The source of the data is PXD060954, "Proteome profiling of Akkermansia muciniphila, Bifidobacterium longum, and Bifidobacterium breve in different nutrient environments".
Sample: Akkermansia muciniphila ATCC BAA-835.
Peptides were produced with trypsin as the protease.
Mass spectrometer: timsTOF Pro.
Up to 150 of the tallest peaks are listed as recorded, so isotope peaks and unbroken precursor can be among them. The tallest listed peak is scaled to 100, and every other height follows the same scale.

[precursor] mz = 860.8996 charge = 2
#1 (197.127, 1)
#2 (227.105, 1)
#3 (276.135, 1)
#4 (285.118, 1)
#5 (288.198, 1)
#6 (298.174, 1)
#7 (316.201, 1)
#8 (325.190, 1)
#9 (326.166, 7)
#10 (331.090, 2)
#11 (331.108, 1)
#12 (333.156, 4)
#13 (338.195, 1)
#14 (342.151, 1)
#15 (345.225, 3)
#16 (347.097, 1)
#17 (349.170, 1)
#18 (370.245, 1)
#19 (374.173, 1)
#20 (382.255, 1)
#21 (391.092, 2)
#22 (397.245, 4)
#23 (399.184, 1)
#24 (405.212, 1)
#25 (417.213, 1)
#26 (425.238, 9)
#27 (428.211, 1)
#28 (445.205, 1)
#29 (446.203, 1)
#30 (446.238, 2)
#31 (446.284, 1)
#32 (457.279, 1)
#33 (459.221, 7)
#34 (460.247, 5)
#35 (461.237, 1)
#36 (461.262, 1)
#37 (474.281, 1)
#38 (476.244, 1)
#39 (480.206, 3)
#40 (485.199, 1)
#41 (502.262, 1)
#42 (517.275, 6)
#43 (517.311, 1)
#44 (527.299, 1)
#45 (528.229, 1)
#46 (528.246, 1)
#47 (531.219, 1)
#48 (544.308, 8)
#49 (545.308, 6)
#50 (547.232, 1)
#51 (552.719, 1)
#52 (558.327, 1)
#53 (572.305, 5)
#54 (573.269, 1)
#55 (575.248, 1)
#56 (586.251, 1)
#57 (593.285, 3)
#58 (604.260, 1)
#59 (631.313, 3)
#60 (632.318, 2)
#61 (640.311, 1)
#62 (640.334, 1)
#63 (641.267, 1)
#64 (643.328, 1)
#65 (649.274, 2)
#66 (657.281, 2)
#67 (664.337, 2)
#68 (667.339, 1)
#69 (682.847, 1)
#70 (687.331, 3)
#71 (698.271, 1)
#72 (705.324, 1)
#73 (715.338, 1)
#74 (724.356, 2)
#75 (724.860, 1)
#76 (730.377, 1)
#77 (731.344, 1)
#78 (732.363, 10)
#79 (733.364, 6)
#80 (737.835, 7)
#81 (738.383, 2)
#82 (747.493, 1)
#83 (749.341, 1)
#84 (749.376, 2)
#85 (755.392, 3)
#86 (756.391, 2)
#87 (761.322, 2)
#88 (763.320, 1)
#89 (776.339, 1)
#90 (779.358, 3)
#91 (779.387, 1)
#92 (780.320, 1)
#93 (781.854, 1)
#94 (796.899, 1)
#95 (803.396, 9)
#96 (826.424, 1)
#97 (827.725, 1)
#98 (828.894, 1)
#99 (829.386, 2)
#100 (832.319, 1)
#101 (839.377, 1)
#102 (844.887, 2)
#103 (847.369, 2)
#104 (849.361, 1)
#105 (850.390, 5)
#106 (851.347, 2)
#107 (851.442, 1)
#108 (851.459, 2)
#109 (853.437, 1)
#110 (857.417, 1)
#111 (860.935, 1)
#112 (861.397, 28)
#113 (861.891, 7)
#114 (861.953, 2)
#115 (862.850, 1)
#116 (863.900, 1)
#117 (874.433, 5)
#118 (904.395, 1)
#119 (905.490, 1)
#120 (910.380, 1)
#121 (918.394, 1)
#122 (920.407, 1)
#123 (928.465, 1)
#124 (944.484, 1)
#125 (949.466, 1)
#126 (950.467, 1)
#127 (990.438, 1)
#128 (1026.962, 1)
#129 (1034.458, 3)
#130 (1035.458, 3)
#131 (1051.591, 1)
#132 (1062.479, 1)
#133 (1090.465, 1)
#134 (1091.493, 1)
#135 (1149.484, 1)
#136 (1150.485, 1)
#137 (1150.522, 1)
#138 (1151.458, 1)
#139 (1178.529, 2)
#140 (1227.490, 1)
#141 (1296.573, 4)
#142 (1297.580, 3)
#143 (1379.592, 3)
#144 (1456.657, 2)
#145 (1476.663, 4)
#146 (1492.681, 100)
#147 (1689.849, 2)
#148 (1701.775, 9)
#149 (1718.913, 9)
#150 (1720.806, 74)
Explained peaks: int(PV) 197.127 | y2 288.198 | a3 298.174 | b3 326.166 | y3 345.225 | a4 397.245 | b4 425.238 | int(LPVF) 457.279 | int(PVFD) 459.221 | y4 460.247 | y5 517.275 | a5 544.308 | a5 M+1 545.308 | b5 572.305 | y11++ 575.248 | y6 631.313 | y6 M+1 632.318 | b6 687.331 | y7-NH3 715.338 | y7 732.363 | y7 M+1 733.364 | y14-H2O++ 737.835 | y8 803.396 | b7 847.369 | y9-NH3 857.417 | y9 874.433 | b8 918.394 | y10 1034.458 | y10 M+1 1035.458 | b10 1090.465 | y11 1149.484 | y11 M+1 1150.485 | y12 1296.573 | y12 M+1 1297.580 | y14 1492.681
Ranked matches: {"DLPVFDC(cam)AATNGN(deam)GIR": 0.98}
Modified residues: carbamidomethylation on C7 and deamidation on N13 | Precursor mass error: -2.3 ppm | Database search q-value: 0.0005 | Taxon: Akkermansia muciniphila | Observed mass: 1719.785 Da | Residues the ladder does not order: D1-L2, I15-R16